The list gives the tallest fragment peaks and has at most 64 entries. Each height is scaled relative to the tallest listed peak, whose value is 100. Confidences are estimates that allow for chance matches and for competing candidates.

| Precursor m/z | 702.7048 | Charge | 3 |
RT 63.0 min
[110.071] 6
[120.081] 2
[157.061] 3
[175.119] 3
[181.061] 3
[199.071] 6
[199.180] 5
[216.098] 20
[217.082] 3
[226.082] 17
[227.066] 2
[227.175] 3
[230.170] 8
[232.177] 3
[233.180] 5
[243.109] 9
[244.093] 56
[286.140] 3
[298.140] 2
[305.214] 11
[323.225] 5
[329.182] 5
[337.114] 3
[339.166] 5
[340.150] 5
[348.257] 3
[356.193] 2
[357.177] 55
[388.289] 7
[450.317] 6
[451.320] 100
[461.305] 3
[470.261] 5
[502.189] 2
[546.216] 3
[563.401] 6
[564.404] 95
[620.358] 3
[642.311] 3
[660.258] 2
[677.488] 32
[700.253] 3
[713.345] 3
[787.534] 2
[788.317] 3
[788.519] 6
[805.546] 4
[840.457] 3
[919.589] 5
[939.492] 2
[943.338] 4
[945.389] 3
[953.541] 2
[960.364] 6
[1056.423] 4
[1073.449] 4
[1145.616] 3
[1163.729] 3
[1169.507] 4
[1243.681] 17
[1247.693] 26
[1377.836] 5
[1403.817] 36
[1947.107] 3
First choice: NELLGDAGNSSENQLIK[+304.2071] (99%)
Chemical formula: C82[13C]7H149N23[15N]2O33; Theoretical neutral mass: 2105.0925 Da; Bond coverage: 10 of 16; Protein: Vesicle transport through interaction with t-SNAREs homolog 1A (Vti1a, Q9JI51); Organism: Rattus norvegicus; Order taken from the database: N1-E2, G5-D6, G8-E12
Annotated peaks: 199.071 int. SE-H2O, 199.180 int. LL-CO, 216.098 a2, 217.082 int. SE, 226.082 b2-H2O, 227.066 b2-NH3, 227.175 int. LL, 243.109 int. NQ, 244.093 b2, 286.140 int. LGD, 305.214 cleaved tag, 329.182 a3, 339.166 b3-H2O, 340.150 b3-NH3, 356.193 int. NQL, 357.177 b3, 451.320 y1, 470.261 b4, 564.404 y2, 642.311 b6, 677.488 y3, 713.345 b7, 787.534 y4-H2O, 788.519 y4-NH3, 805.546 y4, 919.589 y5, 1169.507 b12-H2O

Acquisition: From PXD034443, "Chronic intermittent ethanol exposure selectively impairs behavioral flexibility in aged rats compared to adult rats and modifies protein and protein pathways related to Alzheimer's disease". Derived from Rattus norvegicus. Sample details: material: hippocampus; time: aged (70 weeks old at start); tmt mix: ethanol gavage and water gavage rats; fraction: 11. The enzyme used for digestion was trypsin. The experiment used Q Exactive HF as its mass spectrometer.